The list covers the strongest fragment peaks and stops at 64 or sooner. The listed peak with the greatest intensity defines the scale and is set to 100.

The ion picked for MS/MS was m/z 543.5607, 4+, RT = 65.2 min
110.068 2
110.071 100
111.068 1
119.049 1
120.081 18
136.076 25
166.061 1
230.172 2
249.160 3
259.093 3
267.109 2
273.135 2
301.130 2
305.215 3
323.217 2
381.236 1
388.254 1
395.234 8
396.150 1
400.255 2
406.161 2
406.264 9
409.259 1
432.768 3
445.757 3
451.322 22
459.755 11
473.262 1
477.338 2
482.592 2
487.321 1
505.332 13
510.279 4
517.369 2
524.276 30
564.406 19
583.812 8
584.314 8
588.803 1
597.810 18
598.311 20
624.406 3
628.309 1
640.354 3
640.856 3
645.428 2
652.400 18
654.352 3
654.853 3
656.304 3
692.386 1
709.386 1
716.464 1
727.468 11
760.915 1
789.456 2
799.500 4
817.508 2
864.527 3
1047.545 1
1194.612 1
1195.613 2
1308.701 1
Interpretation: [TMTpro]-TVFHEEFIHYLK[TMTpro]
Estimated confidence: 0.99
Next best: none
Elemental formula: C92[13C]14H157N19[15N]4O25 | Calculated mass: 2170.2072 Da | Precursor error: +3.0 ppm | Matched intensity: 84% | Backbone bonds with an ion: 11 of 11 | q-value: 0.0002 | Protein: Condensin complex subunit 3 (NCAPG, Q9BPX3)
Identified fragments: 451.32 [y1] | 564.41 [y2] | 727.47 [y3] | 864.53 [y4] | 432.77 [y4^2] | 406.26 [b1] | 505.33 [b2] | 652.40 [b3] | 789.46 [b4] | 395.23 [b4^2] | 459.76 [b5^2] | 1047.55 [b6] | 524.28 [b6^2] | 1194.61 [b7] | 597.81 [b7^2] | 654.35 [b8^2] | 487.32 [b2-H2O] | 588.80 [b7-H2O^2] | 477.34 [a2] | 624.41 [a3] | 259.09 [EE internal] | 267.11 [HE internal] | 273.14 [HY-CO internal] | 301.13 [HY internal] | 396.15 [HEE internal] | 406.16 [EEF internal] | 110.07 [immonium H] | 120.08 [immonium F] | 136.08 [immonium Y] | 305.22 [cleaved tag] | 598.31 [b7^2 iso1] | 654.85 [b8^2 iso1] | 1195.61 [b7 iso1]

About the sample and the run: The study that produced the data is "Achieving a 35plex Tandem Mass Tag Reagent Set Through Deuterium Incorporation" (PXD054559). The sample was taken from Homo sapiens. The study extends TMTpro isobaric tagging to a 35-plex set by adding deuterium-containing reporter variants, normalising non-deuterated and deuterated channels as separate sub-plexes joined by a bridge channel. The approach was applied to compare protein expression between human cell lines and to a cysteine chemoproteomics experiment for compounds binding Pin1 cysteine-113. Digested with trypsin. Acquired with HCD fragmentation.